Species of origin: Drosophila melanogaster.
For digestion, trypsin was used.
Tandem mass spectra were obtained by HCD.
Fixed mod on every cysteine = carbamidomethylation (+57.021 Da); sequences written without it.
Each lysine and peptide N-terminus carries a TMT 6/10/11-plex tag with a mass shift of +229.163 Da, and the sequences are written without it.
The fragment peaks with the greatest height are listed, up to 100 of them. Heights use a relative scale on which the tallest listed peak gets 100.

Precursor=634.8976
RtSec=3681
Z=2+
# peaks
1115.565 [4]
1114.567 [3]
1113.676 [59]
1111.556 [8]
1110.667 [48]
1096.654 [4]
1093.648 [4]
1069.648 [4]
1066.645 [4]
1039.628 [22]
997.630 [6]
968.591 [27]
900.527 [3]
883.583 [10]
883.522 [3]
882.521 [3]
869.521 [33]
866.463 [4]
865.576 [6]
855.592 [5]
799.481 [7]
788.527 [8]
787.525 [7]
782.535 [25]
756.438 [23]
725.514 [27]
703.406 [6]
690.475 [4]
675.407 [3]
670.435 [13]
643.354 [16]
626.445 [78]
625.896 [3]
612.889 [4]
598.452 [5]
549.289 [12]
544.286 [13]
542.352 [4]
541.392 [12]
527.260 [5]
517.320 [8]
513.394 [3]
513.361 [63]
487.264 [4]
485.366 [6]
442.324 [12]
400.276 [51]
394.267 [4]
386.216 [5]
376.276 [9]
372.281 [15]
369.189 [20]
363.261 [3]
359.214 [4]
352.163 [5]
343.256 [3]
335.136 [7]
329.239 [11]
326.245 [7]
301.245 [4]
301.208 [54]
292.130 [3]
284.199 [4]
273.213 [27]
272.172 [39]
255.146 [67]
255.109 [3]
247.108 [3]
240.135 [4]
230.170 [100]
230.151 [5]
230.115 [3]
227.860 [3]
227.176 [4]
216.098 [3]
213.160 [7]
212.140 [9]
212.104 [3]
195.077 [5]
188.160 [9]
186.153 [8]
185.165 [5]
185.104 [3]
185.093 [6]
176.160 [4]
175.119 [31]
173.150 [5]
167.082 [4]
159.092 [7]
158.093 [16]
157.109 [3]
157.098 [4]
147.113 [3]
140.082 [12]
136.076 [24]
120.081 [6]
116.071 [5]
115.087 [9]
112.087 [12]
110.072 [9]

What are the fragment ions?
  112.087 Imm-R-NH3
  157.098 internal-VG
  157.109 y1-H2O
  158.093 y1-NH3
  175.119 y1
  185.165 internal-VL-CO
  212.104 internal-NP
  213.160 internal-VL
  216.098 internal-TN
  227.176 internal-LL
  230.170 cleaved tag
  255.146 y2-NH3
  272.172 y2
  273.213 a1
  301.208 b1
  326.245 internal-VLL
  369.189 y3-NH3
  372.281 a2
  386.216 y3
  400.276 b2
  485.366 a3
  487.264 y4
  513.361 b3
  527.260 y5-NH3
  544.286 y5
  598.452 a4
  625.896 precursor-H2O^2
  626.445 b4
  643.354 y6
  725.514 b5
  756.438 y7
  782.535 b6
  855.592 a7
  865.576 b7-H2O
  869.521 y8
  883.583 b7
  968.591 y9
  997.630 b8

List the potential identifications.
AVLLVGTNPR (0.99)

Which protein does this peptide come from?
NADH-ubiquinone oxidoreductase 75 kDa subunit, mitochondrial (ND-75, Q94511), residues 410 to 419 (other genes whose proteins hold it: 1).

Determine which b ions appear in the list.
b1, b2, b3, b4, b5, b6, b7 and b8.

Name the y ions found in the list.
y1, y2, y3, y4, y5, y6, y7, y8 and y9.

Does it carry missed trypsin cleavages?
Missed cleavages: none.